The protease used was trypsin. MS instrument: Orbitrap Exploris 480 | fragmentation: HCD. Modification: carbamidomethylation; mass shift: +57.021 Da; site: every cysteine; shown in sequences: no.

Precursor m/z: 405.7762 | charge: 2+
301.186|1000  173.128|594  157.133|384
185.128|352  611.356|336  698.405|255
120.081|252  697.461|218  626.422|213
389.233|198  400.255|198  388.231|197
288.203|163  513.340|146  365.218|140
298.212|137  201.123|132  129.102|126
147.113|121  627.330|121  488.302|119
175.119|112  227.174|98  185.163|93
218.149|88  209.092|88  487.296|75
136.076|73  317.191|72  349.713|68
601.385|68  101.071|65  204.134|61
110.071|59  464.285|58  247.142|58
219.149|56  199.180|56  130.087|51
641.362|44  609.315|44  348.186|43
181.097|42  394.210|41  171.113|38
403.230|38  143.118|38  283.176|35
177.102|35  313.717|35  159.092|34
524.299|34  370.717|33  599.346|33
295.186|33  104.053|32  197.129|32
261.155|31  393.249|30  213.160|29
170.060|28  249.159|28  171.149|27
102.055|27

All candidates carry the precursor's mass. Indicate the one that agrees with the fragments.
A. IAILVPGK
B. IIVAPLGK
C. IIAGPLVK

Chosen: A (IAILVPGK). Compare the matched b and y ions: 10 for A, 4 for B and 5 for C.

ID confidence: confident
Marked peaks:
* 129.102 = y1-H2O
* 130.087 = y1-NH3
* 147.113 = y1
* 157.133 = a2
* 185.128 = b2
* 204.134 = y2
* 283.176 = y3-H2O
* 298.212 = b3
* 301.186 = y3
* 313.717 = y6++
* 400.255 = y4
* 513.340 = y5
* 626.422 = y6
* 697.461 = y7